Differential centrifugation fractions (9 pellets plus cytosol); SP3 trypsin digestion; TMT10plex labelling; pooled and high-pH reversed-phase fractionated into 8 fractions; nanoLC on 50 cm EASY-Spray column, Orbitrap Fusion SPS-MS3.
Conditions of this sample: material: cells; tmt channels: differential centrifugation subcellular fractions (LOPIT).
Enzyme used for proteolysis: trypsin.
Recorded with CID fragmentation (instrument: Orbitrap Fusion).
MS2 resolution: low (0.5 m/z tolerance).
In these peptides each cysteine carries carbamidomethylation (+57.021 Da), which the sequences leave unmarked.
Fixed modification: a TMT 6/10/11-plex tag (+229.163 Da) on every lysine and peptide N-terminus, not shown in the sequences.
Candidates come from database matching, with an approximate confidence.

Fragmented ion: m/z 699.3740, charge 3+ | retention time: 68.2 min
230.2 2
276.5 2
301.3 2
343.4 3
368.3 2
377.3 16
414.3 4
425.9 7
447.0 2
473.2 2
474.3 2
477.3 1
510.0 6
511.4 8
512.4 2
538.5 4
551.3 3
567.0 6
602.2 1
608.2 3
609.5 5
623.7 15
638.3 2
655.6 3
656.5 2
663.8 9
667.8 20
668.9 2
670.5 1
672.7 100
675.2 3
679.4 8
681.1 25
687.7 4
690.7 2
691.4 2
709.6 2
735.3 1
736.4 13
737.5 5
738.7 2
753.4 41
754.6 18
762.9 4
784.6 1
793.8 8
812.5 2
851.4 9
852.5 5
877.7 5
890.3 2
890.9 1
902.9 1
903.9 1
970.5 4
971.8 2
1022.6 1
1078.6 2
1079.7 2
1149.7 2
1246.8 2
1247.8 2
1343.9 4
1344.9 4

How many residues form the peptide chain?
Its length is 20 residues.

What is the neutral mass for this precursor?
The calculation (m/z − 1.00728) × 3 returns 2095.100 Da.

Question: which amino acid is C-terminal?
Arginine, R.

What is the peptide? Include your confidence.
ALHSDPPAGGLDGPAPAPAR
Confidence: 0.99

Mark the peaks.
679.4  y7
736.4  y8
851.4  y9
672.7  y15++
551.3  b3
753.4  b5
377.3  b5++
425.9  b6++
510.0  b8++
681.1  b12++
709.6  b13++
793.8  b15++
877.7  b17++
511.4  y5 or y11++
623.7  b11++ or y14++
663.8  y15-NH3++ or y15-H2O++
737.5  y8 M+1
754.6  b5 M+1
852.5  y9 M+1

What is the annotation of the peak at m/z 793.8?
The ion b15++ gives the peak at m/z 793.8; it corresponds to the first 15 residues (ALHSDPPAGGLDGPA), charge 2+.

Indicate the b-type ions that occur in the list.
b3, b5, b6, b8, b12, b13, b15 and b17.

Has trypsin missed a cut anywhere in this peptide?
Missed sites: 0.

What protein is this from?
Leucine rich repeat family protein (PAPYR_1796, A0ABQ8UTL3), residues 195 to 214.